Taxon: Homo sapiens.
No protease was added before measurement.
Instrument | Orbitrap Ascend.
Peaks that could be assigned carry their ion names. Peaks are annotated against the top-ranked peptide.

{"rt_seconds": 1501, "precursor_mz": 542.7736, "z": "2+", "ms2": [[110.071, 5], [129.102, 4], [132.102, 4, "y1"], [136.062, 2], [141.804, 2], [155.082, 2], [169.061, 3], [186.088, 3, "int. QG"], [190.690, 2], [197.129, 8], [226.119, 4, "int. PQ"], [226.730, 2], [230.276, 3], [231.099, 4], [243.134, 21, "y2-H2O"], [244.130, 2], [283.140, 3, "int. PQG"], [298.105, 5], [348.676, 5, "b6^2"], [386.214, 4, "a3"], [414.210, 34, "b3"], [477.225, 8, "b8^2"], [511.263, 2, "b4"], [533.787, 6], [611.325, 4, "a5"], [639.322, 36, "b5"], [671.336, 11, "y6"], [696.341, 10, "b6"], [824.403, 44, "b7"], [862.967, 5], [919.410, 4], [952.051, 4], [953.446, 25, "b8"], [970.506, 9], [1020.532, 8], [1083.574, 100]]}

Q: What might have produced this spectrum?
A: RQEPQGQEI
Certainty: confident, 99%
Alternatives: none found

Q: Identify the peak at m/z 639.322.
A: The peak at m/z 639.322 is the ion b5, which here means the first 5 residues (RQEPQ), charge 1+.

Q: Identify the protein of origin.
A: Angiomotin (AMOT, Q4VCS5), residues 77 to 85.

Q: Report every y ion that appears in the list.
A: y1 and y6.

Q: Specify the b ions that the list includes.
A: b3, b4, b5, b6, b7 and b8.